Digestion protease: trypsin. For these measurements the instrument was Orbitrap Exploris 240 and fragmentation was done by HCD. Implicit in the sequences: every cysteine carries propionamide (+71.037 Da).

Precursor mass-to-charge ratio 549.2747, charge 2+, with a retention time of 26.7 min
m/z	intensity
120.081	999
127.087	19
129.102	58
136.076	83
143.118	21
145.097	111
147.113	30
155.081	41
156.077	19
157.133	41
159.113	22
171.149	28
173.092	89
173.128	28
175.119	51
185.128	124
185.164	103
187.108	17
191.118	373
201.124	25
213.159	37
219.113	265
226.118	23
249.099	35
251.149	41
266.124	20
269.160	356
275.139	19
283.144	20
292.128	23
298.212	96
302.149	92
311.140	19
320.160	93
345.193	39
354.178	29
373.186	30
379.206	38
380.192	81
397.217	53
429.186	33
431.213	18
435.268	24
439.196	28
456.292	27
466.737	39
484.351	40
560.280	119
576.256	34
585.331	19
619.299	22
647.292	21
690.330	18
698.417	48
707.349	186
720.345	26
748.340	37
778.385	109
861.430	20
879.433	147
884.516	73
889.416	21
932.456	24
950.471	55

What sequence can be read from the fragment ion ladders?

Precursor record: m/z 549.2747 | charge 2+ | neutral mass 1096.535 Da.

Stepping through the y ions from the C-terminus, beginning from water plus a proton (19.018):
y2 269.160: +250.142 = a gap that could be H + L/I
y3 397.217: +128.057 = Q
y4 560.280: +163.063 = Y
y5 707.349: +147.069 = F
y6 778.385: +71.036 = A
y7 879.433: +101.048 = T
y8 950.471: +71.038 = A
Gap from the last y ion to MH+: 147.07 = F

b series (read from the N-terminus; start 1.007, a proton):
b2 219.113: +218.106 = a gap that could be A + F
b3 320.160: +101.047 = T

These singly charged ions give only part of the sequence: FATAFYQ{250.142}.

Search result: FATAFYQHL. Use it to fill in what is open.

HL accounts for the 250.142 gap (calc. 250.143).
Whole peptide: calculated 1096.534 Da, measured 1096.535.

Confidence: 0.99
Peak labels: 120.08 immonium F, 136.08 immonium Y, 145.10 AT-CO internal, 155.08 AT-H2O internal, 173.09 AT internal, 191.12 a2, 219.11 b2, 251.15 y2-H2O, 266.12 QH internal, 269.16 y2, 283.14 FY-CO internal, 292.13 YQ internal, 302.15 b3-H2O, 311.14 FY internal, 320.16 b3, 354.18 y5^2+, 373.19 b4-H2O, 379.21 y3-H2O, 380.19 y3-NH3, 397.22 y3, 429.19 YQH internal, 431.21 y7-H2O^2+, 439.20 FYQ internal, 466.74 y8-H2O^2+, 560.28 y4, 576.26 FYQH internal, 707.35 y5, 778.39 y6, 861.43 y7-H2O, 879.43 y7, 932.46 y8-H2O, 950.47 y8